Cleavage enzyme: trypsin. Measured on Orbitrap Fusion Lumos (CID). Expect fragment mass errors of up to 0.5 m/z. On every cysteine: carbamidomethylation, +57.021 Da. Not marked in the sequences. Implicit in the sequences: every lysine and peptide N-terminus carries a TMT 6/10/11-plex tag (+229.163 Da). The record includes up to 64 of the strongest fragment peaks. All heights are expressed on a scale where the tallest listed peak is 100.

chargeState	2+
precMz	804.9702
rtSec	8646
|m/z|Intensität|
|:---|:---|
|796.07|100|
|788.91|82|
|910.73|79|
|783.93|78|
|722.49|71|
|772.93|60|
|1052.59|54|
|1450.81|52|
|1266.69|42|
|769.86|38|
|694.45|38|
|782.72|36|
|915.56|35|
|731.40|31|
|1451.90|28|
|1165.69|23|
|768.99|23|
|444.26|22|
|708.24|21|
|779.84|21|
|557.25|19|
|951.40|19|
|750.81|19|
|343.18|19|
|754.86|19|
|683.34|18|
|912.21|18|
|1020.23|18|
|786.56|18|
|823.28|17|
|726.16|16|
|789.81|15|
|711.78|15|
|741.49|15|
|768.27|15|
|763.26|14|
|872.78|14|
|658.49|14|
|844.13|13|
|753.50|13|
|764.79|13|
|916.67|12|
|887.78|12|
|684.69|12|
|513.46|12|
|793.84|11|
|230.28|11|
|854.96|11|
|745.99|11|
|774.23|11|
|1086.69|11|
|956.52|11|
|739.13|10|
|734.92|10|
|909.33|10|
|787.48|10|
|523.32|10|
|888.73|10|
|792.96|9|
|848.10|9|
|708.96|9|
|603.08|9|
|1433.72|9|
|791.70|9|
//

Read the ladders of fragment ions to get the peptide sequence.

The precursor's neutral mass is 1607.926 Da, given m/z 804.9702 and charge 2+.

For the y series, read from the C-terminus and start from water plus a proton (19.018):
y2 523.32: +504.30 = a gap, perhaps F + K(+229.16), or K(+229.16) + M(+15.99)
y4 694.45: +171.13 = a gap, perhaps G + N
y6 951.40: +256.95 = a gap, perhaps A + W, or C(+57.02) + P, or E + Q, or R + T
y7 1052.59: +101.19 = T
y8 1165.69: +113.10 = L/I
y9 1266.69: +101.00 = T
Intact peptide (MH+) less the final y ion: 342.24 = L/I with the terminal +229.16

b ions: N-terminus first, starting mass one proton (1.007):
b1 343.18: +342.17 = L/I with the terminal +229.16
b2 444.26: +101.08 = T
b3 557.25: +112.99 = L/I
b4 658.49: +101.24 = T
b5 786.56: +128.07 = Q
b6 915.56: +129.00 = E
b8 1086.69: +171.13 = a gap, perhaps G + N
End of the b ladder to MH+ - H2O: 504.23 = a gap, perhaps F + K(+229.16), or K(+229.16) + M(+15.99)

These steps get as far as LTLTQE<gap 171.13><gap 504.30>, leaving the gaps open. L stands for leucine or isoleucine, which have the same mass.

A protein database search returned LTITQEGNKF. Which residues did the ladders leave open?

171.13 = GN (calculated 171.064)
504.30 = K(tmt)F (calculated 504.326)
Peptide mass: 1607.929 Da (calculated).

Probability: 0.99
Annotation: b1 (343.18); b2 (444.26); y2 (523.32); b3 (557.25); b4 (658.49); y4 (694.45); b9 2+ (722.49); b5 (786.56); b5 isotope (787.48); prec-H2O 2+ (796.07); b6 (915.56); b6 isotope (916.67); y6 (951.40); y7 (1052.59); b8 (1086.69); y8 (1165.69); y9 (1266.69)